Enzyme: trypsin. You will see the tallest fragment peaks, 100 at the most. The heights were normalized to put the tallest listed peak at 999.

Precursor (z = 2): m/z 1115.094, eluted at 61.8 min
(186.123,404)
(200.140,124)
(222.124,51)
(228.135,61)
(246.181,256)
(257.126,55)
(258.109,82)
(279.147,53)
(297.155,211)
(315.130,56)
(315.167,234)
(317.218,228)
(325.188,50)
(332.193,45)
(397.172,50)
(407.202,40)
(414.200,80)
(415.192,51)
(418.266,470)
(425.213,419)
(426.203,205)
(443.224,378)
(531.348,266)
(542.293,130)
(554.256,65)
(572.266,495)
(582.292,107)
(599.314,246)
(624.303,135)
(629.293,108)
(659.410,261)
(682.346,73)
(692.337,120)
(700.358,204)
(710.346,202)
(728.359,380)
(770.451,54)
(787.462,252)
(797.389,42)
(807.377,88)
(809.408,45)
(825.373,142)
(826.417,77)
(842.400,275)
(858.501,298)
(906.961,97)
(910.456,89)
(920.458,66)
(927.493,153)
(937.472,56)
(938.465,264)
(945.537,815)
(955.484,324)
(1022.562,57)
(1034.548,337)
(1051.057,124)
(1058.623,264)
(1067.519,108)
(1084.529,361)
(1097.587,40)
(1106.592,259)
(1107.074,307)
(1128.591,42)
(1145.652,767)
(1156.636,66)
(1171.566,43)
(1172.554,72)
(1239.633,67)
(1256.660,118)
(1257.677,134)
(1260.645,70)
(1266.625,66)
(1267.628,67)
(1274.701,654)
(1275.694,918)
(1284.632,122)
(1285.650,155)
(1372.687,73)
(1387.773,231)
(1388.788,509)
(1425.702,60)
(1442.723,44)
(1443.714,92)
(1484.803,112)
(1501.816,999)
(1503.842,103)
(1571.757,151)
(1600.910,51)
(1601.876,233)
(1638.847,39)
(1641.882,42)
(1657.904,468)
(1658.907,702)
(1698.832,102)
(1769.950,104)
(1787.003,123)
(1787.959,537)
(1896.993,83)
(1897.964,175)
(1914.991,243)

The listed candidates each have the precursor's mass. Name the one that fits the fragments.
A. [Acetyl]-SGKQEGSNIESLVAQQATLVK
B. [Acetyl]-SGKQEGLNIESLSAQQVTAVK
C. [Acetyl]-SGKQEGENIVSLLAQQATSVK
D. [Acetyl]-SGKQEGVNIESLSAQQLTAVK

Choice D ([Acetyl]-SGKQEGVNIESLSAQQLTAVK). The b and y ion matches total 14 for A, 10 for B, 15 for C and 28 for D.

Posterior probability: 99%
Assigned peaks: GK internal (186.123), NI-CO internal (200.140), NI internal (228.135), y(2)+ (246.181), QQ internal (257.126), QE internal (258.109), b(3)-H2O+ (297.155), QEG internal (315.130), b(3)+ (315.167), y(3)+ (317.218), QEGV internal (414.200), SAQQ internal (415.192), y(4)+ (418.266), b(4)-H2O+ (425.213), b(4)-NH3+ (426.203), b(4)+ (443.224), y(5)+ (531.348), b(5)-H2O+ (554.256), b(5)+ (572.266), b(6)+ (629.293), y(6)+ (659.410), a(7)+ (700.358), b(7)-H2O+ (710.346), b(7)+ (728.359), y(7)-NH3+ (770.451), y(7)+ (787.462), b(8)-NH3+ (825.373), b(8)+ (842.400), y(8)+ (858.501), a(9)+ (927.493), b(9)-H2O+ (937.472), b(9)-NH3+ (938.465), y(9)+ (945.537), b(9)+ (955.484), y(10)+ (1058.623), b(10)-NH3+ (1067.519), b(10)+ (1084.529), precursor-NH3++ (1106.592), y(11)+ (1145.652), b(11)+ (1171.566), y(12)-H2O+ (1256.660), y(12)-NH3+ (1257.677), b(12)-H2O+ (1266.625), b(12)-NH3+ (1267.628), y(12)+ (1274.701), y(12)+ 13C (1275.694), b(12)+ (1284.632), y(13)+ (1387.773), b(14)-NH3+ (1425.702), b(14)+ (1442.723), y(14)-NH3+ (1484.803), y(14)+ (1501.816), y(15)+ (1600.910), y(16)+ (1657.904), y(16)+ 13C (1658.907), b(16)+ (1698.832), y(17)-NH3+ (1769.950), y(18)-H2O+ (1896.993), y(18)-NH3+ (1897.964), y(18)+ (1914.991)